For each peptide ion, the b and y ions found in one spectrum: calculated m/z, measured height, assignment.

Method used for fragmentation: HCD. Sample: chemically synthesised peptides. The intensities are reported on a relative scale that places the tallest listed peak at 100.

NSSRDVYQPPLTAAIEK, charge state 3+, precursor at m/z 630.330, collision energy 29
147.11 6 y1
202.08 2 b2
276.16 2 y2
330.16 3 b6^2
389.24 1 y3
411.69 5 b7^2
421.75 11 y8^2
445.22 2 b4
460.28 2 y4
470.28 100 y9^2
475.72 10 b8^2
524.25 3 b9^2
531.31 3 y5
560.24 4 b5
632.36 10 y6
659.31 26 b6
745.45 6 y7
822.37 38 b7
842.50 35 y8
844.45 4 y15^2
871.94 1 b16^2
887.97 3 y16^2
939.55 77 y9
950.43 63 b8

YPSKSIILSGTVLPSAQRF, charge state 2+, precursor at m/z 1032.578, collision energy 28
261.12 16 b2
348.16 9 b3
450.25 3 y3
476.25 31 b4
495.29 3 b9^2
521.28 5 y4
563.28 15 b5
608.32 4 y5
676.37 37 b6
705.37 100 y6
789.45 61 b7
818.45 37 y7
859.00 15 y16^2
902.52 58 y17^2
902.53 58 b8
917.52 14 y8
950.04 8 b18^2
951.05 26 y18^2
989.57 26 b9
1018.57 14 y9
1046.59 6 b10
1075.59 56 y10
1147.64 6 b11
1162.62 94 y11
1246.70 18 b12
1275.71 82 y12
1359.79 33 b13
1388.79 60 y13
1501.87 14 y14
1588.91 32 y15
1804.03 7 y17

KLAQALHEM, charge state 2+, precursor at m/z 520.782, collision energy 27
150.06 5 y1
242.19 14 b2
279.10 11 y2
313.22 6 b3
381.73 49 b7^2
416.16 38 y3
446.26 100 b8^2
529.24 10 y4
600.28 18 y5
625.40 22 b6
728.34 12 y6
762.46 44 b7
799.38 92 y7
912.46 54 y8

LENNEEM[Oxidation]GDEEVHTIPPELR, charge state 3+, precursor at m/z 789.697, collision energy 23
175.12 4 y1
243.13 45 b2
288.20 26 y2
306.18 7 y5^2
357.18 17 b3
471.22 13 b4
481.77 11 y8^2
531.31 9 y9^2
595.83 6 y10^2
600.26 25 b5
611.35 100 y5
660.35 17 y11^2
717.86 3 y12^2
724.44 9 y6
729.30 7 b6
746.38 44 y13^2
771.80 13 b13^2
819.89 50 y14^2
822.33 9 b14^2
825.48 15 y7
878.87 21 b15^2
884.41 73 y15^2
948.94 33 y16^2
962.54 3 y8
1005.96 33 y17^2
1040.44 3 b18^2
1048.39 4 b9
1062.98 56 y18^2
1127.50 3 y19^2

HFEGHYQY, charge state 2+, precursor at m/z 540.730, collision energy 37
182.08 56 y1
285.13 45 b2
304.63 62 b5^2
310.14 8 y2
334.15 3 y5^2
386.16 12 b6^2
414.18 11 b3
450.19 8 b7^2
471.20 52 b4
472.20 9 y7^2
473.20 2 y3
608.26 100 b5
610.26 5 y4
943.39 4 y7

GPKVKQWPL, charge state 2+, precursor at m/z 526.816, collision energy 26
132.10 2 y1
155.08 7 b2
229.15 100 y2
283.18 7 b3
382.24 14 b4
412.74 11 b7^2
415.23 11 y3
449.78 8 y7^2
461.27 30 b8^2
498.31 5 y8^2
510.34 4 b5
543.29 2 y4
638.40 11 b6
671.39 13 y5
770.46 14 y6
824.48 69 b7
898.55 8 y7

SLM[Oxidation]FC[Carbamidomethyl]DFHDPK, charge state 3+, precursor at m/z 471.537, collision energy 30
147.11 14 y1
180.10 4 y3^2
201.12 14 b2
244.17 100 y2
348.16 6 b3
359.19 2 y3
459.69 2 y7^2
496.25 1 y4
533.23 4 y8^2
606.74 7 y9^2
643.32 2 y5
758.35 4 y6
918.38 6 y7
1065.45 2 y8

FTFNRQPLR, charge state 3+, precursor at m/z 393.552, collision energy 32
175.12 28 y1
193.13 1 y3^2
249.12 6 b2
288.20 1 y2
335.21 2 y5^2
385.26 16 y3
392.23 12 y6^2
465.77 80 y7^2
513.31 7 y4
516.29 100 y8^2
666.34 1 b5
669.42 1 y5
783.46 1 y6

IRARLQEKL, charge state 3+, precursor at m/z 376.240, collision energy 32
132.10 33 y1
249.17 19 b4^2
259.15 1 y4^2
260.20 4 y2
270.19 6 b2
305.71 10 b5^2
341.23 3 b3
369.74 48 b6^2
389.24 1 y3
429.26 2 y7^2
434.26 71 b7^2
497.33 2 b4
498.31 79 b8^2
507.31 100 y8^2
517.30 1 y4
610.41 7 b5
738.47 1 b6
867.52 3 b7